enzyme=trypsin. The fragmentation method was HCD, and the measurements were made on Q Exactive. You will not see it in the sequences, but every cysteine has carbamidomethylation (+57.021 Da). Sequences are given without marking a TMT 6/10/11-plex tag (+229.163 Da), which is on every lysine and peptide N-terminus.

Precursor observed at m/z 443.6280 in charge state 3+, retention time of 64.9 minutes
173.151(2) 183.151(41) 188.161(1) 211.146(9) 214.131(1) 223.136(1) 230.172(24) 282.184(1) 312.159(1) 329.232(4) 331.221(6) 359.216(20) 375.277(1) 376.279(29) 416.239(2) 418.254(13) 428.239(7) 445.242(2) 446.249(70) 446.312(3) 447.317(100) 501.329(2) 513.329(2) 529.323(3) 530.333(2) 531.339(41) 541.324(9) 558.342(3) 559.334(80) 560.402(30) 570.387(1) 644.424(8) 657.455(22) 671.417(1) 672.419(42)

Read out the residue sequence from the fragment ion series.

From precursor m/z 443.6280 and charge 3+, the neutral mass comes to 1327.862 Da.

With water plus a proton (19.018) as the starting point, the y ladder from the C-terminus reads:
y1 376.279: +357.261 = K(+229.16)
y2 447.317: +71.038 = A
y3 560.402: +113.085 = L/I
y4 657.455: +97.053 = P
Whole peptide (MH+) minus the last y ion: 671.41 = a gap that this step does not resolve

b ions: N-terminus first, starting mass one proton (1.007):
b1 359.216: +358.209 = E with the terminal +229.16
b2 446.249: +87.033 = S
b3 559.334: +113.085 = L/I
b4 672.419: +113.085 = L/I

ESLLPIAK, calculated mass 1327.848 Da, is the peptide that was matched. The masses do not tell L from I, so that choice is not read from the ladders.

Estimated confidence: very strong
Ion assignments:
447.317: y2
559.334: b3
446.249: b2
672.419: b4
183.151: internal LP-CO
531.339: a3
560.402: y3
376.279: y1
230.172: intact tag
657.455: y4
359.216: b1
418.254: a2
211.146: internal LP
541.324: b3-H2O
644.424: a4
428.239: b2-H2O
331.221: a1
329.232: y4²⁺
282.184: internal PIA